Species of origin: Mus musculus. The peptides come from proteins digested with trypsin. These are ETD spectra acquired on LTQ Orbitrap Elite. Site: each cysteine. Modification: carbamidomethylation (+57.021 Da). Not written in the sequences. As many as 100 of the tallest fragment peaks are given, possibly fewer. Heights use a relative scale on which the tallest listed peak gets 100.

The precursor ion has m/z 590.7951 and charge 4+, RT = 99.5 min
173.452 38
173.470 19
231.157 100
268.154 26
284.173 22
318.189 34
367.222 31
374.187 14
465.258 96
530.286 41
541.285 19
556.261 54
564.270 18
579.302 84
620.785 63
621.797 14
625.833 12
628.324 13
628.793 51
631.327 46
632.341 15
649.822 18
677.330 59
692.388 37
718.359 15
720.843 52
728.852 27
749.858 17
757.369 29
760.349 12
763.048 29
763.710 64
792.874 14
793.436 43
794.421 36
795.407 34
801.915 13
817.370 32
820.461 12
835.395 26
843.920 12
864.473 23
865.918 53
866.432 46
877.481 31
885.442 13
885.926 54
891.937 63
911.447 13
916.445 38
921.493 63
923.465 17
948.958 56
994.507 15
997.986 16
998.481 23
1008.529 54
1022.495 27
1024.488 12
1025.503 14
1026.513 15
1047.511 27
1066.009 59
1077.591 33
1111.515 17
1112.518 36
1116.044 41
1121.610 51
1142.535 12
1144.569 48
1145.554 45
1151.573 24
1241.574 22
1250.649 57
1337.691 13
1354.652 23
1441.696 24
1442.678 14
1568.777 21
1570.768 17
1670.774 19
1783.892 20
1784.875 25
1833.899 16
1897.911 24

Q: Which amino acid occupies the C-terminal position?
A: Lysine, written K.

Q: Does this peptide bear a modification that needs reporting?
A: No, none to report.

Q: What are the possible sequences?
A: {"GRSFNLTAGSLESTEYTYVHK": 0.99}

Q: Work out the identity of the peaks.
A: 231.157 = c2+; 268.154 = z2+; 284.173 = y2+; 318.189 = c3+; 367.222 = z3+; 465.258 = c4+; 530.286 = z4+; 556.261 = z9++; 579.302 = c5+; 620.785 = z10++; 625.833 = c12++; 631.327 = z5+; 632.341 = z5+H+; 677.330 = z11++; 692.388 = c6+; 720.843 = z12++; 763.048 = z20+++; 793.436 = c7+; 795.407 = z6+H+; 835.395 = z15++; 864.473 = c8+; 865.918 = c16++; 891.937 = z16++; 916.445 = c17++; 921.493 = c9+; 948.958 = z17++; 997.986 = c18++; 998.481 = c18++ 13C; 1008.529 = c10+; 1022.495 = z18++; 1024.488 = z8+; 1025.503 = z8+H+; 1026.513 = z8+H+ 13C; 1047.511 = c19++; 1066.009 = z19++; 1111.515 = z9+; 1116.044 = c20++; 1121.610 = c11+; 1241.574 = z10+H+; 1250.649 = c12+; 1337.691 = c13+; 1354.652 = z11+H+; 1441.696 = z12+H+

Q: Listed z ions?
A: z2, z3, z4, z5, z8, z9, z10, z11, z12, z15, z16, z17, z18, z19 and z20.

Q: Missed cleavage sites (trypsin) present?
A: 1, located after R2.

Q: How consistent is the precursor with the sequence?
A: Referenced to the computed m/z of 590.7934, the error is +2.9 ppm.